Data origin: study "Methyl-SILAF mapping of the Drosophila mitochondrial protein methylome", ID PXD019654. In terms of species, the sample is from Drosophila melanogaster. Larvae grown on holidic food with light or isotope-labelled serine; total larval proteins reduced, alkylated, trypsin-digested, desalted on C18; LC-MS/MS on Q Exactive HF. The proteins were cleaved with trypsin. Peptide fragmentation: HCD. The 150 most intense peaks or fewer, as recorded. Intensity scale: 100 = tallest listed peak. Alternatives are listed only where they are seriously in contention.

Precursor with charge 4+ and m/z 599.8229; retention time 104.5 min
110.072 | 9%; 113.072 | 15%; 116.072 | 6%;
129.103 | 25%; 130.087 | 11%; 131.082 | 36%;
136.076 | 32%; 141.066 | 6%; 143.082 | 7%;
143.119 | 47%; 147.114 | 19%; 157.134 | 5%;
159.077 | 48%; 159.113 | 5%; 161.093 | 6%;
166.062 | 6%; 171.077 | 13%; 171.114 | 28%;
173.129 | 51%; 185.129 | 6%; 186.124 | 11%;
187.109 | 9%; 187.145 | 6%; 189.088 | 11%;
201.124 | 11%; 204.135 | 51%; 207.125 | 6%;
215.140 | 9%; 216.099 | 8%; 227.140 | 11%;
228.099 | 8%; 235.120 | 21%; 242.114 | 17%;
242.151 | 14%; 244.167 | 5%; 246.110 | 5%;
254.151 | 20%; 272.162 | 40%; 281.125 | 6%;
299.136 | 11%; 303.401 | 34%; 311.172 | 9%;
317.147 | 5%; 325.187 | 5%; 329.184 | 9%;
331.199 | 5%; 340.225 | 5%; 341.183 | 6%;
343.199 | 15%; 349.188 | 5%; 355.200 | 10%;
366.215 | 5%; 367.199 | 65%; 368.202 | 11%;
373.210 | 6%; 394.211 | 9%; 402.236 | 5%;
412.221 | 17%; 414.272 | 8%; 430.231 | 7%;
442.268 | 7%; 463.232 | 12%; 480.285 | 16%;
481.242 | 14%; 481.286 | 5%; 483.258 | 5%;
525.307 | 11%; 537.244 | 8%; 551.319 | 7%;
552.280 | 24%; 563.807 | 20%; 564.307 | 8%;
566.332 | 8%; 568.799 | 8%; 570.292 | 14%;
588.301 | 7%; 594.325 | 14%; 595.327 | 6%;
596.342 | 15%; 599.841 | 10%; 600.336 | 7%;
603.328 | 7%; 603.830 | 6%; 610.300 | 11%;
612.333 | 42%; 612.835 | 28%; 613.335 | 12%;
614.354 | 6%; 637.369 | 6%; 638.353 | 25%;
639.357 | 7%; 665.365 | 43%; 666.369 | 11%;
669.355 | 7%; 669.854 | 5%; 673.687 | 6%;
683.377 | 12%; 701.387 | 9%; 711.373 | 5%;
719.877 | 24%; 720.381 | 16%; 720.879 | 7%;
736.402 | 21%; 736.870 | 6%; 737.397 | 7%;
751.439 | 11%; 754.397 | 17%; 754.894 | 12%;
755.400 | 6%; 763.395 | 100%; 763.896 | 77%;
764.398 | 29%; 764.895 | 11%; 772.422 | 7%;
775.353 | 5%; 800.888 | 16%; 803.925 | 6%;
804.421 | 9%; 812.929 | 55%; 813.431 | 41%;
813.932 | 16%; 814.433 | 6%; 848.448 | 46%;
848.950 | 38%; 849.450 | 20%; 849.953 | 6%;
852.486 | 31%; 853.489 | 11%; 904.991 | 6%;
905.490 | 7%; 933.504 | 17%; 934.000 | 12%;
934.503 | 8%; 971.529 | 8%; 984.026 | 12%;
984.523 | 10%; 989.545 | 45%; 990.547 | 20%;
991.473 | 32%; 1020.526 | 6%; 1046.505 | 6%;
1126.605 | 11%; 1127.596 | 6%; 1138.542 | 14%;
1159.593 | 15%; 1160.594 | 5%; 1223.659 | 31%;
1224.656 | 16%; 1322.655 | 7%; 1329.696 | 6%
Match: ASTGLTGLAVSTNPHHTLSALYGK
Reliability: 99%
Alternatives: none
Molecular formula: C105H170N30O34 | Calculated mass: 2395.2496 Da | Protein match: NADH dehydrogenase (Ubiquinone) 13 kDa B subunit (ND-13B, Q9VTB4) | Protein positions: 7-30 | Precursor neutral mass: 2395.262 Da
Assigned peaks: y14²⁺ at 763.395 | y14²⁺ M+1 at 763.896 | y3 at 367.199 | y15²⁺ at 812.929 | int(LS-CO) at 173.129 | y2 at 204.135 | b2 at 159.077 | int(GL-CO) at 143.119 | y16²⁺ at 848.448 | y9 at 989.545 | y11²⁺ at 612.333 | y15²⁺ M+1 at 813.431 | int(TGL) at 272.162 | y16²⁺ M+1 at 848.950 | a2 at 131.082 | imm Y at 136.076 | y11 at 1223.659 | y8 at 852.486 | y14²⁺ M+2 at 764.398 | int(GL) at 171.114 | y11²⁺ M+1 at 612.835 | y1-H2O at 129.103 | y6 at 638.353 | y13²⁺ at 719.877 | int(PH) at 235.120 | y16²⁺ M+2 at 849.450 | y9 M+1 at 990.547 | y10²⁺ at 563.807 | int(TGL-H2O) at 254.151 | y1 at 147.114 | b3-H2O at 242.114 | b5-H2O at 412.221 | y18²⁺ at 933.504 | y4 at 480.285 | y11 M+1 at 1224.656 | y15²⁺ M+2 at 813.932 | y13²⁺ M+1 at 720.381 | int(TGLA) at 343.199 | int(GLA) at 242.151 | b7-H2O at 570.292 | int(ST-H2O) at 171.077 | y11²⁺ M+2 at 613.335 | b8-H2O at 683.377 | y18²⁺ M+1 at 934.000 | y19²⁺ at 984.026 | y2-H2O at 186.124 | y10 at 1126.605 | y14²⁺ M+3 at 764.895 | y3 M+1 at 368.202 | y8 M+1 at 853.489 | int(ST) at 189.088 | int(LS) at 201.124 | y1-NH3 at 130.087 | y7 at 751.439 | b4-H2O at 299.136 | y19²⁺ M+1 at 984.523 | int(GLTG) at 329.184 | y2-NH3 at 187.109 | y15-NH3²⁺ at 804.421 | b8 at 701.387 | int(LT) at 215.140 | imm H at 110.072 | y10²⁺ M+1 at 564.307 | y18²⁺ M+2 at 934.503 | int(STG-H2O) at 228.099 | int(TN) at 216.099 | y9-H2O at 971.529 | b5 at 430.231 | y6 M+1 at 639.357 | y11-H2O²⁺ at 603.328 | y12²⁺ at 669.355 | y13²⁺ M+2 at 720.879 | y17²⁺ M+1 at 905.490 | y5 at 551.319 | b7 at 588.301 | b9 at 772.422 | int(LT-CO) at 187.145 | y15-H2O²⁺ at 803.925 | b2-H2O at 141.066 | y11-H2O²⁺ M+1 at 603.830 | y17²⁺ at 904.991 | y16²⁺ M+3 at 849.953 | int(TGLT) at 373.210 | int(ST-CO) at 161.093 | int(PH-CO) at 207.125 | int(LA) at 185.129 | y15²⁺ M+3 at 814.433 | int(LA-CO) at 157.134 | b4 at 317.147 | a5 at 402.236 | int(STG) at 246.110 | y4 M+1 at 481.286 | y12²⁺ M+1 at 669.854 | y3-H2O at 349.188